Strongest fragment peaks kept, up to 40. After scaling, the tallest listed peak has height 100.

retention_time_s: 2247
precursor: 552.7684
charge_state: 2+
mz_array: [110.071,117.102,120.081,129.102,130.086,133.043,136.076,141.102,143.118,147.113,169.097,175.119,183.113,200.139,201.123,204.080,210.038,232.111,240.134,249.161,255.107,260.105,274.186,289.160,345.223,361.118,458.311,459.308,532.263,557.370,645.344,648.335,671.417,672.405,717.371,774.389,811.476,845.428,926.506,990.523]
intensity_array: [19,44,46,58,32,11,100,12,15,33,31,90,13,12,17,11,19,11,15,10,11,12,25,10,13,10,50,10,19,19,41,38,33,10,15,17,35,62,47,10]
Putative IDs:
1) VC(cam)AELGWNR (99%)
Modifications: carbamidomethylation on C2
Molecular formula: C47H73N15O14S
Backbone bonds with an ion: 6 of 8
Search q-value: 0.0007
Organism: Phaeodactylum tricornutum
Residues whose order the peaks leave open: V1-C2, G6-W7
What each peak is:
* 133.04 = imm. C(cam)
* 175.12 = y1
* 232.11 = a2
* 260.11 = b2
* 289.16 = y2
* 361.12 = internal C(cam)AE
* 532.26 = y4
* 645.34 = y5
* 774.39 = y6
* 845.43 = y7

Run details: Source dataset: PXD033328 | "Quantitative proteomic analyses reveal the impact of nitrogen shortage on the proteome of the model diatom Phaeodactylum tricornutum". The sample derives from Phaeodactylum tricornutum. Recorded for this sample: strain: Pt1 CCMP2561; material: cells; time: 7 days. Enzymatic digestion was performed using trypsin. Spectra from Q Exactive HF, fragmentation method HCD.